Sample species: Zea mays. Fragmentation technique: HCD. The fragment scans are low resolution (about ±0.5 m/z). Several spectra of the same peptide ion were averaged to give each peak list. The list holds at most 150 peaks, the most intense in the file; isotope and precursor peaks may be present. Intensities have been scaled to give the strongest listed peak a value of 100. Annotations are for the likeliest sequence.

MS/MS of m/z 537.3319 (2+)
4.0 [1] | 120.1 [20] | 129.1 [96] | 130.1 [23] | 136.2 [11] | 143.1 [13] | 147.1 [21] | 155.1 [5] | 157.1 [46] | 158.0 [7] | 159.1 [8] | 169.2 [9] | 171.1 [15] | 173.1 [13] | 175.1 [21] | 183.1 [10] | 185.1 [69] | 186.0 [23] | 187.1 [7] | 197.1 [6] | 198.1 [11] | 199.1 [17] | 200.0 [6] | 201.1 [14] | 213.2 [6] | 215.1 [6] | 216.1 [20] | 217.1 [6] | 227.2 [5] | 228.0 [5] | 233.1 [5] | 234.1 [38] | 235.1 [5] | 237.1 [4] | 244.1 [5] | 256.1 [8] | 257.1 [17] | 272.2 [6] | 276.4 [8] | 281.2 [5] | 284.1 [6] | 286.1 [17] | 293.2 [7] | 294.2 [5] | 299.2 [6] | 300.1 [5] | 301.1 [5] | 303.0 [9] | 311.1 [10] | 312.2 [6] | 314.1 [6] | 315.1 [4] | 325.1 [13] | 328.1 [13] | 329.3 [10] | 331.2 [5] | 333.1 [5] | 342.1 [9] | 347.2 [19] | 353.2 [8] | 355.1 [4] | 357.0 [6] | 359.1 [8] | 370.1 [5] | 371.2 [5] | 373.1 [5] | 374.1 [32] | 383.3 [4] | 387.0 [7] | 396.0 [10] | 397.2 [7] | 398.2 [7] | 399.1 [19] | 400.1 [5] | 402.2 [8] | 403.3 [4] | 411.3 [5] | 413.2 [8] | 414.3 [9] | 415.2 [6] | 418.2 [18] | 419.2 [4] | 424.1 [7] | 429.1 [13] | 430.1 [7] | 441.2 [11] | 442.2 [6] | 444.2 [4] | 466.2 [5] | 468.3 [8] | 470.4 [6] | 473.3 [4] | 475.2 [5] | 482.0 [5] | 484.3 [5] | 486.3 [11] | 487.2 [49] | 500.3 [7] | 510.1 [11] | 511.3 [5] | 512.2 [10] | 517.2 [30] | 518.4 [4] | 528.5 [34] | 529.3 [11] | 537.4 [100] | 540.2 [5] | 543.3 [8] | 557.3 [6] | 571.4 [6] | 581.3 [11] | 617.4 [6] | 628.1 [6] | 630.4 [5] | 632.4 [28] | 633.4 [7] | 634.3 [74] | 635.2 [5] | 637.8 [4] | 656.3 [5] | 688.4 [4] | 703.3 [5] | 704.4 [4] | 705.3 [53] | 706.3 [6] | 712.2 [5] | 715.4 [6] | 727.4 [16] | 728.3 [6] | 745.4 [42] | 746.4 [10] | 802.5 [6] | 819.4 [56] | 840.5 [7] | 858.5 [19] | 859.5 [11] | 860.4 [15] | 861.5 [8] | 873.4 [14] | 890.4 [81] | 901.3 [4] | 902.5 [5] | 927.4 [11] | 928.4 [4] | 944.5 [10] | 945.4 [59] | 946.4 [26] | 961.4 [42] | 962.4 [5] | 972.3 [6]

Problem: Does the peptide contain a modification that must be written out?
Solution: No.

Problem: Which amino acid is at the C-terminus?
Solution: That is lysine (K).

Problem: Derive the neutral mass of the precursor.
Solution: It is 1072.649 Da, since (m/z − 1.00728) × 2 gives that value.

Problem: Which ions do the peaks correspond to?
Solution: 129.1 [y1-H2O], 147.1 [y1], 198.1 [b2-H2O], 199.1 [b2-NH3], 216.1 [b2], 234.1 [y2], 311.1 [b3-H2O], 347.2 [y3], 414.3 [a4], 418.2 [y4], 419.2 [y4 M+1], 517.2 [y5], 518.4 [y5 M+1], 528.5 [precursor-H2O(2+)], 540.2 [b5-NH3], 557.3 [b5], 632.4 [y6], 633.4 [y6 M+1], 656.3 [b6], 727.4 [b7], 745.4 [y7], 746.4 [y7 M+1], 858.5 [y8], 859.5 [y8 M+1], 927.4 [b9], 945.4 [y9], 946.4 [y9 M+1]

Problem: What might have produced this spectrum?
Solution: KSIIDVALSK
Estimated confidence: almost certain, 99%

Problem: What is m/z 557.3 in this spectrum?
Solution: m/z 557.3 is due to b5, that is, the first 5 residues (KSIID), charge 1+.